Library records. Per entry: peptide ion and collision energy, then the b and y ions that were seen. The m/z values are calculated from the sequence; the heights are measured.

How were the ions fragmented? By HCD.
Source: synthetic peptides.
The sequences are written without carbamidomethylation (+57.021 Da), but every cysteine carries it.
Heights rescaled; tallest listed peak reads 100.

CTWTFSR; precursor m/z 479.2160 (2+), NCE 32
175.1190 12 y1
262.0856 18 b2
262.1510 9 y2
409.2194 21 y3
448.1649 1 b3
510.2671 62 y4
696.3464 100 y5
797.3940 23 y6

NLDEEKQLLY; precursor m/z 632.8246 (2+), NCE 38
182.0812 87 y1
228.1343 83 b2
295.1652 26 y2
343.1612 24 b3
472.2038 19 b4
601.2464 27 b5
664.4028 11 y5
729.3414 21 b6
857.4000 100 b7
970.4840 31 b8
1037.5150 6 y8

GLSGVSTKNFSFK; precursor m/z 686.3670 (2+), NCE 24
147.1128 15 y1
171.1128 12 b2
258.1448 7 b3
294.1812 13 y2
315.1663 10 b4
381.2133 8 y3
414.2347 20 b5
479.7533 6 y8(2+)
501.2667 5 b6
528.2817 4 y4
529.2875 9 y9(2+)
539.7800 2 b11(2+)
557.7982 22 y10(2+)
601.3142 100 y11(2+)
602.3144 3 b7
642.3246 12 y5
657.8563 8 y12(2+)
730.4094 4 b8
770.4196 11 y6
844.4523 3 b9
871.4672 15 y7
958.4993 73 y8
991.5208 6 b10
1057.5676 6 y9
1078.5527 11 b11
1114.5891 9 y10
1201.6212 18 y11
1225.6212 10 b12

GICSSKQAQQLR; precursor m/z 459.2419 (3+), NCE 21
171.1128 7 b2
175.1190 2 y1
331.1435 5 b3
416.2616 3 y3
436.2591 2 y7(2+)
479.7751 7 y8(2+)
523.2911 26 y9(2+)
544.3202 2 y4
603.3064 100 y10(2+)
615.3573 3 y5
633.3025 1 b6
743.4158 2 y6